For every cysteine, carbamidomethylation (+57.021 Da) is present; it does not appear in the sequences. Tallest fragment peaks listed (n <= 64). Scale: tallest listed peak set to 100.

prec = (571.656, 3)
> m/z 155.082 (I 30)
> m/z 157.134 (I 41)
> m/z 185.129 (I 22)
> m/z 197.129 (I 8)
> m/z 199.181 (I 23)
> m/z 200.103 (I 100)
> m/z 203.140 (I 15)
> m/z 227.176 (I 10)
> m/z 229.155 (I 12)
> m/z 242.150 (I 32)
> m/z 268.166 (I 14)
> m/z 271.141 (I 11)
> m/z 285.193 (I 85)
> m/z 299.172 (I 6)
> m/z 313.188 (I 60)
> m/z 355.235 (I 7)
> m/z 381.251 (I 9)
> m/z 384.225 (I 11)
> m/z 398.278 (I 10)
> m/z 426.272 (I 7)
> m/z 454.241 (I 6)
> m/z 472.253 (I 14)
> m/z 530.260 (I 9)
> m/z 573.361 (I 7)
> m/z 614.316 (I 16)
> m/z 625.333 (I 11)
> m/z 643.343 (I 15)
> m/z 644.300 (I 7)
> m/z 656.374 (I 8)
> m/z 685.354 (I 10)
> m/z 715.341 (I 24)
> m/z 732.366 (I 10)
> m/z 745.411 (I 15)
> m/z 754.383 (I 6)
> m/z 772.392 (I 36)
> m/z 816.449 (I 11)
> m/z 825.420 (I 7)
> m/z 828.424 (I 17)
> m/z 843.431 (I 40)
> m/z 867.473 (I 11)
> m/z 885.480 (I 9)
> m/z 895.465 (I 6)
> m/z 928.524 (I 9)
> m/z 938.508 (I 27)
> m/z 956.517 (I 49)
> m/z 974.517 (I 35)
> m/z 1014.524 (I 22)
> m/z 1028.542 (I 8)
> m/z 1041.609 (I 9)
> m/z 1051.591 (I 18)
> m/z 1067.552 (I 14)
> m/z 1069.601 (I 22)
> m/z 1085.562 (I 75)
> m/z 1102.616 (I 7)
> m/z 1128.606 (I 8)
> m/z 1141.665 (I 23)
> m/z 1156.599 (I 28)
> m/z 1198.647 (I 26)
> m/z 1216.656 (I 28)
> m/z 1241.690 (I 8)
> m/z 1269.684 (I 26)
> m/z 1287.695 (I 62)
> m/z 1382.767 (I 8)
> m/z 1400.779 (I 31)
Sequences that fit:
* AGAIIAGGKGTAGDKIEAL: confident
PTMs: none | Monoisotopic mass: 1711.9468 Da | Explained intensity: 44% | Bond coverage: 10 of 18 | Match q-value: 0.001 | Source protein: Succinate--CoA ligase [ADP/GDP-forming] subunit alpha, mitochondrial (sucl-2, O02642) | Species: Caenorhabditis elegans | Precursor neutral mass: 1711.946 Da | Order taken from the database: A1-A3, G10-T11, G13-D14, K15-E17, A18-L19
Annotation:
ion	m/z
b3+	200.103
a4+	285.193
y14+	1287.695
b4+	313.188
y10+	974.517
int(GAI)	242.150
y15+	1400.779
y13+	1216.656
y13-H2O+	1198.647
y14-H2O+	1269.684
y2-H2O+	185.129
y2+	203.140
y7+	745.411
y8+	816.449
a5+	398.278
y15-H2O+	1382.767
int(GAII)	355.235
y11+	1102.616
y5+	573.361
b5+	426.272
int(IAGG)	299.172

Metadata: Taxon: Caenorhabditis elegans. Sample conditions: strain: syp-4::ha(ie29); gfp::cosa-1(meIs8); genotype: HA-tagged SYP-4, GFP-tagged COSA-1; material: meiotic nuclei from germline; time: young adult (48 hours after L1); medium: peptone-enriched nematode growth medium with E. coli OP50; treatment: bait: anti-HA antibody (SYP-4::HA); extract: anti-HA immunoprecipitation, in-gel digestion. The peptides come from proteins digested with chymotrypsin.